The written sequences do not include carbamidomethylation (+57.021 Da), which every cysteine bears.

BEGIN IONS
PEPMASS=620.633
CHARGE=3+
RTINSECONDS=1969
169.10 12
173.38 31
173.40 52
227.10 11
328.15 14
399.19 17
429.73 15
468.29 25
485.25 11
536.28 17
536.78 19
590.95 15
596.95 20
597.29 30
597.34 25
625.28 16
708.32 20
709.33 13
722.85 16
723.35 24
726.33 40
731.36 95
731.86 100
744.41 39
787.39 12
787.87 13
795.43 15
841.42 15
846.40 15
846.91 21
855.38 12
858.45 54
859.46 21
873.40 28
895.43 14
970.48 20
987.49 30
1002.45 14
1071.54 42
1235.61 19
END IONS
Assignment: APTEPQ(deam)TFENFEAHLK [95%]
Chemical formula: C84H122N20O28
Monoisotopic mass: 1858.8737 Da
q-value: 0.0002
From protein: Dimethyl sulfoxide reductase DmsA (dmsA, A0A0D8FXE4)
Residues: 315-330
Organism: Ferrimicrobium acidiphilum
Order not fixed by the main ion series: T3-E4, P5-Q6, A13-K16
Peak identities:
b2	169.10
internal EP	227.10
internal PTE	328.15
b4	399.19
y7^2+	429.73
y4	468.29
y8-H2O^2+	485.25
y15^3+	596.95
a6	597.29
y5	597.34
b6	625.28
b7-H2O	708.32
y12-NH3^2+	722.85
y12-NH3^2+ isotope	723.35
b7	726.33
y12^2+	731.36
y12^2+ isotope	731.86
y6	744.41
y7-NH3	841.42
y14^2+	846.40
y14^2+ isotope	846.91
b8-H2O	855.38
y7	858.45
b8	873.40
y8	987.49
b9	1002.45
y10	1235.61

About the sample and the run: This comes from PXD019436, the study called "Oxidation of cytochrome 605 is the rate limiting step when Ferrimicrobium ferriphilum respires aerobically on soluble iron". Biological source: Ferrimicrobium acidiphilum DSM 19497. Sample details: run type: fraction series; strain: DSM 19497; material: cells; fraction: basic reverse phase fraction 06. Cleaved with trypsin. Note that the data were acquired on Orbitrap Fusion with HCD fragmentation.